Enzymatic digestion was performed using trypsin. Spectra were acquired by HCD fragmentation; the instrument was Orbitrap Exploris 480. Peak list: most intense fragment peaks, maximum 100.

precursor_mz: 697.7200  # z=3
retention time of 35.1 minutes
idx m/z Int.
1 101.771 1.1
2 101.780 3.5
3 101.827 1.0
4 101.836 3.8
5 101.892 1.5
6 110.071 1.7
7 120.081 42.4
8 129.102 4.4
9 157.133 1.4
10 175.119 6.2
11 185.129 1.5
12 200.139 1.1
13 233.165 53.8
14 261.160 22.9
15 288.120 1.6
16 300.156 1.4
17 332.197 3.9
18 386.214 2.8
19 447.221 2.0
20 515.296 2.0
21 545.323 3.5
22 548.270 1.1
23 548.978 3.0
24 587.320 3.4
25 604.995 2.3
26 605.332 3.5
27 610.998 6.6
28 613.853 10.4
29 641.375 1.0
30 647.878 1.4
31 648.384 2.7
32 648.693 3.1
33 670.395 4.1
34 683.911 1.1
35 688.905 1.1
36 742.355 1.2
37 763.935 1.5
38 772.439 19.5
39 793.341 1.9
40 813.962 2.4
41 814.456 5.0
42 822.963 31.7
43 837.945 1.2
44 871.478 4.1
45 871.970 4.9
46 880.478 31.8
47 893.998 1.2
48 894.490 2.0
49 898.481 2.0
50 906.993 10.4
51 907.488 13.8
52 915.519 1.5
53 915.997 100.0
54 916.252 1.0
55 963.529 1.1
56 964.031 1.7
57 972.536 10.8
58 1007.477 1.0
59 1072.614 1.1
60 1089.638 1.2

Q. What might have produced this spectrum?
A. FLADTFGLHSLSTGSLLRR [99%]

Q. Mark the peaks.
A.
ion	m/z
Imm-H	110.07
Imm-F	120.08
internal-LA-CO	157.13
y1	175.12
internal-LA	185.13
a2	233.17
b2	261.16
internal-ADT	288.12
internal-LAD	300.16
b3	332.20
b4	447.22
y10++	545.32
b5	548.27
y16+++	587.32
y17+++	611.00
y11++	613.85
y18+++	648.69
y12++	670.40
y14++	772.44
y15-H2O++	813.96
y15-NH3++	814.46
y15++	822.96
y16-H2O++	871.48
y16++	880.48
y17-H2O++	906.99
y17-NH3++	907.49
y17++	916.00
y18-H2O++	963.53
y18-NH3++	964.03
y18++	972.54
y10-NH3	1072.61
y10	1089.64